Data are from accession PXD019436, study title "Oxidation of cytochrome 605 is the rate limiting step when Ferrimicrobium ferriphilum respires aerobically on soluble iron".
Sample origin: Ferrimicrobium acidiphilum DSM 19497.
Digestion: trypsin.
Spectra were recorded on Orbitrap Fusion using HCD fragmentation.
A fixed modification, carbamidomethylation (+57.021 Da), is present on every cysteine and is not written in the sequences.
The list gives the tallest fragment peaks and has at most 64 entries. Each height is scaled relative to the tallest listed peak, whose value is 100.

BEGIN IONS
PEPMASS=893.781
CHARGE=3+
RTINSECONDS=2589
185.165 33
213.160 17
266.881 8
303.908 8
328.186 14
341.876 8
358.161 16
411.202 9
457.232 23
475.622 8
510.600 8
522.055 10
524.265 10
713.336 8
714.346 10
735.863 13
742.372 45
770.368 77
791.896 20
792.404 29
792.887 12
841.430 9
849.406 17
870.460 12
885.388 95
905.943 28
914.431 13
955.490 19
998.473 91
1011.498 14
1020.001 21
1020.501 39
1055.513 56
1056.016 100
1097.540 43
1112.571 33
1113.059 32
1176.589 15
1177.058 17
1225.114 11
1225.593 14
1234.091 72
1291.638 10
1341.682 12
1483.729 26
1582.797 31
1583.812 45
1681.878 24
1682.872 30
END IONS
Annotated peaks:
mz,ion
713.336,y6
770.368,y7 +G
885.388,y8 +D
998.473,y9 +I
1097.540,y10 +V
849.406,y15++
905.943,y16++ +L
1020.001,y18++ +EV
1055.513,y19++ +A
1176.589,y21++ +EL
1234.091,y22++ +D
213.160,b2 +VL
328.186,b3 +D
457.232,b4 +E
1483.729,b13
742.372,b13++
1582.797,b14 +V
791.896,b14++
1681.878,b15 +V
841.430,b15++
955.490,b17++ +ID
524.265,y4-H2O
1011.498,y18-NH3++
1225.593,y22-NH3++
185.165,a2
358.161,internal LDE
792.404,b14++ 13C
1020.501,y18++ 13C
1056.016,y19++ 13C
1583.812,b14 13C
1682.872,b15 13C
Possible peptides:
  VLDELAEVLDRDDVVIDGGNGFYR (almost certain)
PTMs: none; Chemical formula: C117H183N31O41; Calculated monoisotopic mass: 2678.3188 Da; Intensity explained: 82%; Backbone bonds with an ion: 13 of 23; Protein's organism: Ferrimicrobium acidiphilum; Measured neutral mass: 2678.321 Da; Order not shown by the fragments: V1-L2, E7-V8, D10-D13, G19-R24